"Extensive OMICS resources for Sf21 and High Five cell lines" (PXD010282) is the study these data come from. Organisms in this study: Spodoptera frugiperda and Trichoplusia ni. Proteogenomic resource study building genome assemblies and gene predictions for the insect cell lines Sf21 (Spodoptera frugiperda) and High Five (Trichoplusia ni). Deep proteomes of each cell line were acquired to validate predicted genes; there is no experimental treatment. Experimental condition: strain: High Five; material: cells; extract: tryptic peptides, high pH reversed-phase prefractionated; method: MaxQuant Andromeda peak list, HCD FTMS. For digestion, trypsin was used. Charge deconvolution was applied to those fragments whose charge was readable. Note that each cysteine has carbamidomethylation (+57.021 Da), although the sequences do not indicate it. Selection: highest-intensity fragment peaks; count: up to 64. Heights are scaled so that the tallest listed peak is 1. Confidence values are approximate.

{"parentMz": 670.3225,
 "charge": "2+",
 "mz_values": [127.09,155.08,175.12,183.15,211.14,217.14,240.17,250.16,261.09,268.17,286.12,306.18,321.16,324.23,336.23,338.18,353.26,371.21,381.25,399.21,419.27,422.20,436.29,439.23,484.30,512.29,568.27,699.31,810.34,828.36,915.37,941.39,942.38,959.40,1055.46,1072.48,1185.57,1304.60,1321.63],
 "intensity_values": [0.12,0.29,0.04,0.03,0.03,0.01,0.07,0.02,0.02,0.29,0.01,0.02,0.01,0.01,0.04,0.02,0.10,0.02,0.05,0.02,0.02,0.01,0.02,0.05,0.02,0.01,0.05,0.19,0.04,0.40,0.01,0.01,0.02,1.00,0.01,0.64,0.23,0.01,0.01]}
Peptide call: GPLLMEMETYR
How sure: 99%
Not ruled out: none
Elemental formula: C58H94N14O18S2
Precursor mass error: -0.6 ppm
Bonds covered: 9 of 10
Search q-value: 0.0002
Neutral mass: 1338.630 Da
Order not shown by the fragments: G1-P2
Annotated peaks:
y1 +R: 175.12
y2 +Y: 338.18
y3 +T: 439.23
y4 +E: 568.27
y5 +M: 699.31
y6 +E: 828.36
y7 +M: 959.40
y8 +L: 1072.48
y9 +L: 1185.57
b2 +GP: 155.08
b3 +L: 268.17
b4 +L: 381.25
b5 +M: 512.29
y2-NH3: 321.16
y3-NH3: 422.20
y6-H2O: 810.34
y7-H2O: 941.39
y7-NH3: 942.38
y8-NH3: 1055.46
b3-H2O: 250.16
a2: 127.09
a3: 240.17
a4: 353.26
a5: 484.30
int(PL-CO): 183.15
int(PL): 211.14
int(ME): 261.09
int(PLL): 324.23